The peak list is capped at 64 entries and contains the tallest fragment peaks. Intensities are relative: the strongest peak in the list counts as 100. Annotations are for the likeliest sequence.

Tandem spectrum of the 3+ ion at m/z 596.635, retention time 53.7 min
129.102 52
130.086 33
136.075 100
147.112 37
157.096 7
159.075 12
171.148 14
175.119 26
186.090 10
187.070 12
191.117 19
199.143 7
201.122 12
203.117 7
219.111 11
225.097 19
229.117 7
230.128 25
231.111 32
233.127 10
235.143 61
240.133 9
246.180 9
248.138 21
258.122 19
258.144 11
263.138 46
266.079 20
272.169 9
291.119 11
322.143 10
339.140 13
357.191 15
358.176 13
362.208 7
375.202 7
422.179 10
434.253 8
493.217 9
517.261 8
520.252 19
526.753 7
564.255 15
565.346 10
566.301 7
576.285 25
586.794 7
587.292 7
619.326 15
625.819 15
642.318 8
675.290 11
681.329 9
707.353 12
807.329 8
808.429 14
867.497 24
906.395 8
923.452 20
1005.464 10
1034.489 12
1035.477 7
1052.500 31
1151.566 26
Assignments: 147.112 -> y1; 246.180 -> y2; 565.346 -> y4; 808.429 -> y6; 923.452 -> y7; 1052.500 -> y8; 526.753 -> y8^2; 1151.566 -> y9; 576.285 -> y9^2; 625.819 -> y10^2; 707.353 -> y11^2; 375.202 -> b3; 129.102 -> y1-18; 130.086 -> y1-17; 1034.489 -> y8-18; 1035.477 -> y8-17; 258.122 -> b2-18; 357.191 -> b3-18; 358.176 -> b3-17; 520.252 -> b4-18; 619.326 -> b5-18; 681.329 -> b11-18^2; 248.138 -> a2; 171.148 -> VV-28 internal; 199.143 -> VV internal; 201.122 -> VE-28 internal; 229.117 -> VE internal; 235.143 -> VY-28 internal; 263.138 -> VY internal; 362.208 -> VYV internal; 136.075 -> Y immonium
Peptide matches:
#1 QFVYVVEDQDRYVK 99%
Molecular formula: C82H122N20O25 | Matched intensity: 62% | Neutral mass: 1786.883 Da | Stretches of unproven order: Q1-V3, Q9-D10, R11-Y12

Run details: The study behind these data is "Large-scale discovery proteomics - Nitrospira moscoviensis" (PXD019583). Species of origin: Nitrospira moscoviensis. The sample was digested using trypsin. Instrument of acquisition: Q Exactive.